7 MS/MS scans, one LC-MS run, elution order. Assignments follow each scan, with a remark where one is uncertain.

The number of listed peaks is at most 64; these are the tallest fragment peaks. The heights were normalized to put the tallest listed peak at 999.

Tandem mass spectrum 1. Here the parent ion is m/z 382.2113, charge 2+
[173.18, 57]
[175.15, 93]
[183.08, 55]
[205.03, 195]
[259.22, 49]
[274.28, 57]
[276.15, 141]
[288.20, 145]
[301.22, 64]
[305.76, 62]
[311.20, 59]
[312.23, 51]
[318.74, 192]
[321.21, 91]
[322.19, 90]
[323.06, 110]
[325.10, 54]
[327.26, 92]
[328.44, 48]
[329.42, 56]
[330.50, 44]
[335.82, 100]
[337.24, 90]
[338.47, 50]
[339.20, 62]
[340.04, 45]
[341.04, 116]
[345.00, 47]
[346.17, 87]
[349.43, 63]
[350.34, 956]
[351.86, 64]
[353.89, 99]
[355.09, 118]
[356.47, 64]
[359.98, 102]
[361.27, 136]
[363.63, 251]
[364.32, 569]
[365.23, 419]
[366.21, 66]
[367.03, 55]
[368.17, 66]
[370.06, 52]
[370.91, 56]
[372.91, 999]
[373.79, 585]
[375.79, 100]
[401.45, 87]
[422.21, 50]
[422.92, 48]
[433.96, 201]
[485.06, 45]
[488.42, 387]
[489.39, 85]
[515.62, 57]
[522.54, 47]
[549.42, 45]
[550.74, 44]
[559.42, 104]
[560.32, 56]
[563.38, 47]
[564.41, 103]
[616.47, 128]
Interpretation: no confident match
Precursor neutral mass: 762.408 Da

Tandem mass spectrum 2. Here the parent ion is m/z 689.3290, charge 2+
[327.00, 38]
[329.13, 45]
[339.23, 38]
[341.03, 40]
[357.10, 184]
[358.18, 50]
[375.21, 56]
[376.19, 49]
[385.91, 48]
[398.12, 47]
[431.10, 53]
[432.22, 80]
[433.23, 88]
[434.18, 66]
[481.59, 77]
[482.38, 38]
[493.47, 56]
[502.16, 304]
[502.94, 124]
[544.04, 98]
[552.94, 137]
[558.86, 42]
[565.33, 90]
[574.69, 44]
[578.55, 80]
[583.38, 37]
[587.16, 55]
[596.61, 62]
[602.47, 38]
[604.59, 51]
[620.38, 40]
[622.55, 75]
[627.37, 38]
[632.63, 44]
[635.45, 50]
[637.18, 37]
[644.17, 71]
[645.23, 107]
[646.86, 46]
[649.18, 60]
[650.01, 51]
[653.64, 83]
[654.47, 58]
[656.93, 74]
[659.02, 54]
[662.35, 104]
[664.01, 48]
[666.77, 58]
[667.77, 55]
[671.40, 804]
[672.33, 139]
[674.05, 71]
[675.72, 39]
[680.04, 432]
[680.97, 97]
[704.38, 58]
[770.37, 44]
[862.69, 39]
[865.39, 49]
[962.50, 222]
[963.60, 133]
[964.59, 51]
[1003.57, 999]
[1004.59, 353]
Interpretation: ADSTPDSSELVTR
Estimated probability: 0.70
Precursor neutral mass: 1376.643 Da
Annotation:
704.38 → y6
1003.57 → y9 +PDS
502.16 → y9(2+)
552.94 → y10(2+) +T
544.04 → y10-H2O(2+)
357.10 → b4-H2O
680.04 → p-H2O(2+)
1004.59 → y9+i

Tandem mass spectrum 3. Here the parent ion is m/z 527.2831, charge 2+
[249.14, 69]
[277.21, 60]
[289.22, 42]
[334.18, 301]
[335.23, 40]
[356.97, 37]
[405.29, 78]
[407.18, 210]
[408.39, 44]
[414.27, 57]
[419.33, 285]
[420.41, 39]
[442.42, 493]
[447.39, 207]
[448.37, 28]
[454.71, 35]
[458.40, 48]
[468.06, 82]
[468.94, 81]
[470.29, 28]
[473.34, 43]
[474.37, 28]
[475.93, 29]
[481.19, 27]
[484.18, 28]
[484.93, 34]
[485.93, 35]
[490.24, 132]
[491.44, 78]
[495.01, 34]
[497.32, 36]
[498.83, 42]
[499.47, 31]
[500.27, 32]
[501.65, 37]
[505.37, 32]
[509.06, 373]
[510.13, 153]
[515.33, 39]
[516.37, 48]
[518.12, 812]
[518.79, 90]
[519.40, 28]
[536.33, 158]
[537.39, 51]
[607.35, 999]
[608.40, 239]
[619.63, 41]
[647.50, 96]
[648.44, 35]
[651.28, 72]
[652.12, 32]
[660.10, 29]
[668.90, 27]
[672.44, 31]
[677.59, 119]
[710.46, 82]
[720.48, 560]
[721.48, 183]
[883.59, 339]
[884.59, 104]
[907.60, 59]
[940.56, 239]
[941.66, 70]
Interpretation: LGYIAEPYK
Estimated probability: 0.95
Modified residues: none; Chemical formula: C51H76N10O14; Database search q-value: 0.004; Precursor neutral mass: 1052.552 Da
Annotation:
407.18 → y3 +PYK
536.33 → y4 +E
607.35 → y5 +A
720.48 → y6 +I
883.59 → y7 +Y
442.42 → y7(2+)
940.56 → y8 +G
334.18 → b3 +LGY
447.39 → b4 +I
647.50 → b6 +AE
907.60 → b8 +PY
500.27 → b5-H2O
419.33 → a4
518.12 → p-H2O(2+)
448.37 → b4+i
537.39 → y4+i
608.40 → y5+i
648.44 → b6+i
721.48 → y6+i
884.59 → y7+i
941.66 → y8+i

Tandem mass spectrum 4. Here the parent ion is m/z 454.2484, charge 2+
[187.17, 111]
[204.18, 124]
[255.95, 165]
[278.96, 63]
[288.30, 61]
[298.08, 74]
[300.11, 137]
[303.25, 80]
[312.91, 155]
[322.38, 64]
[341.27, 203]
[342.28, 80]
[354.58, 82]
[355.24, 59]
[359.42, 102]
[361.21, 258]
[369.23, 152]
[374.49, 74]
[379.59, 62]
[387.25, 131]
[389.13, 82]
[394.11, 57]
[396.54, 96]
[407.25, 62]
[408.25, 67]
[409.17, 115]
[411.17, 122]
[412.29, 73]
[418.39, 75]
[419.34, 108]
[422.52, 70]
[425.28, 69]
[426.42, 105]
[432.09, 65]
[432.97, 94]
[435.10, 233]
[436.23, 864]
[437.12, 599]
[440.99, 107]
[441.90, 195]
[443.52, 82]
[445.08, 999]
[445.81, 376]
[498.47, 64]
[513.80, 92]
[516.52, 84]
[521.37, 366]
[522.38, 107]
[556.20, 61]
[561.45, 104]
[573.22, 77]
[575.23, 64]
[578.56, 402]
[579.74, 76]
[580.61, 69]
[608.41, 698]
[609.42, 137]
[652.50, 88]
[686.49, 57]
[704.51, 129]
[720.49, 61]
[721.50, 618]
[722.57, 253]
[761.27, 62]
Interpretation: ADLSFAVGK
Estimated probability: 0.99
Modified residues: none; Chemical formula: C41H66N10O13; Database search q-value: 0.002; Precursor neutral mass: 906.482 Da
Annotation:
204.18 → y2 +GK
303.25 → y3 +V
521.37 → y5 +FA
608.41 → y6 +S
721.50 → y7 +L
187.17 → b2 +AD
300.11 → b3 +L
387.25 → b4 +S
704.51 → b7 +FAV
369.23 → b4-H2O
686.49 → b7-H2O
445.08 → p-H2O(2+)
522.38 → y5+i
609.42 → y6+i
722.57 → y7+i

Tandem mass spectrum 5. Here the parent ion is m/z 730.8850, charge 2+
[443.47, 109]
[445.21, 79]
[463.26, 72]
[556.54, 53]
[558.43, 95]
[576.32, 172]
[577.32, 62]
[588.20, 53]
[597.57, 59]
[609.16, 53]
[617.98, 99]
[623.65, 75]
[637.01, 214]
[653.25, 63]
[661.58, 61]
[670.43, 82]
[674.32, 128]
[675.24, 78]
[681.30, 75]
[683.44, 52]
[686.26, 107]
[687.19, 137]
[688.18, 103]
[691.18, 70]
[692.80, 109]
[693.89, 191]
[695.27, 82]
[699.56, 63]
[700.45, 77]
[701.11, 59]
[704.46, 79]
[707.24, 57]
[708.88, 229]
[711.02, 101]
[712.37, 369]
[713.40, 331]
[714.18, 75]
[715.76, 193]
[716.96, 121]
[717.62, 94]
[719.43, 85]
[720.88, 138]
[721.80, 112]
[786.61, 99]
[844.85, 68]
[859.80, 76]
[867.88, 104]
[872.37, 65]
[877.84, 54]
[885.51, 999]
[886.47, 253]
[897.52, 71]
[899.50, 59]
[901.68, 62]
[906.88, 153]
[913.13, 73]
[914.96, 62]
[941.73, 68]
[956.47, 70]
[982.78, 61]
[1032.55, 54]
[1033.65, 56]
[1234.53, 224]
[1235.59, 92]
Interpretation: no peptide assigned
Precursor neutral mass: 1459.755 Da

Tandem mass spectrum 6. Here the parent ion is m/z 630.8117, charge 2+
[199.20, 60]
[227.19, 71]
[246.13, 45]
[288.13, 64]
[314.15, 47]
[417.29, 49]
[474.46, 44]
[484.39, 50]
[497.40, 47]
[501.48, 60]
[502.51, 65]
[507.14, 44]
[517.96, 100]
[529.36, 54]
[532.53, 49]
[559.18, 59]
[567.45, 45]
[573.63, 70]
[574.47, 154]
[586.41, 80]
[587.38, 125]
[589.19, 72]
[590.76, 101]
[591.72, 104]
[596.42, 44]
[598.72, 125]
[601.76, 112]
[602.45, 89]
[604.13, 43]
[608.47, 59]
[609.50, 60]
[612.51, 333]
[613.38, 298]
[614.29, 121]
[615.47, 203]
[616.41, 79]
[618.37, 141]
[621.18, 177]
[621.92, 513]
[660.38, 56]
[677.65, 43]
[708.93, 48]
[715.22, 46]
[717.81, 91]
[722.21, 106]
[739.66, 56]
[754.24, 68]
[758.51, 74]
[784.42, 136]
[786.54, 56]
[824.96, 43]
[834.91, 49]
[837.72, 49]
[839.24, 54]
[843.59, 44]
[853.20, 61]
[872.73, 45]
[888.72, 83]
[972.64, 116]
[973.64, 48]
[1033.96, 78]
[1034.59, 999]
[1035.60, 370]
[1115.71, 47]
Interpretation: IISYM[Oxidation]DFEVK
Estimated probability: 0.70
Precursor neutral mass: 1259.609 Da
Annotation:
246.13 → y2 +VK
784.42 → y6
1034.59 → y8 +SY
517.96 → y8(2+)
574.47 → y9(2+) +I
227.19 → b2 +II
314.15 → b3 +S
199.20 → a2
621.92 → p-H2O(2+)
1035.60 → y8+i

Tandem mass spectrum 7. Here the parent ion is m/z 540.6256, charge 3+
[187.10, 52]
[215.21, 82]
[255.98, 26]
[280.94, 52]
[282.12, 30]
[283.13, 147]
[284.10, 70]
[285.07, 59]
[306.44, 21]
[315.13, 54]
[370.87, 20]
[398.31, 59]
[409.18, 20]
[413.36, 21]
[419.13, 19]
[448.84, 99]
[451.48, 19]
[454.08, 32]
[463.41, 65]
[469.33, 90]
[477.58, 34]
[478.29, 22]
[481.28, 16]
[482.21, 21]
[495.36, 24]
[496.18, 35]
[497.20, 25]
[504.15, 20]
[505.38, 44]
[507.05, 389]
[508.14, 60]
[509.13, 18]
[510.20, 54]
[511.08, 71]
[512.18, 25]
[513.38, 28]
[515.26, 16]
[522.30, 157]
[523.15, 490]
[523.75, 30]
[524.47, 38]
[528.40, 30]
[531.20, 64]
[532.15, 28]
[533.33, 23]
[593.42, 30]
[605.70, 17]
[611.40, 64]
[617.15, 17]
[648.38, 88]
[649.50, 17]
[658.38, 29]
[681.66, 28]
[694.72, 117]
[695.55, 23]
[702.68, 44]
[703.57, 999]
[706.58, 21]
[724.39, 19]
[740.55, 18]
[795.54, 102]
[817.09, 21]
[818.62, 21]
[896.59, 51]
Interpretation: TIPVVTITFDNNSAK
Estimated probability: 0.99
Modified residues: none; Chemical formula: C72H118N18O24; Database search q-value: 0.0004; Precursor neutral mass: 1618.855 Da
Annotation:
648.38 → y6
795.54 → y7 +F
398.31 → y7(2+)
896.59 → y8 +T
448.84 → y8(2+)
505.38 → y9(2+) +I
703.57 → y13(2+)
215.21 → b2 +TI
611.40 → b6
694.72 → y13-H2O(2+)
649.50 → y6+i

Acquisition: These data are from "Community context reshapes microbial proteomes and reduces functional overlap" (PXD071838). Pellets sonicated, supernatant proteins enriched with StrataClean beads; SDS-PAGE lanes cut and in-gel digested (pairwise pellets: S-Trap plus basic pH RP fractionation). C18 nanoLC 100 min gradient, CID on LTQ Orbitrap, Orbitrap Velos Pro or Orbitrap Elite. Enzymatic digestion was performed using trypsin. Peptide fragmentation: CID. MS2 resolution: low (0.5 m/z tolerance).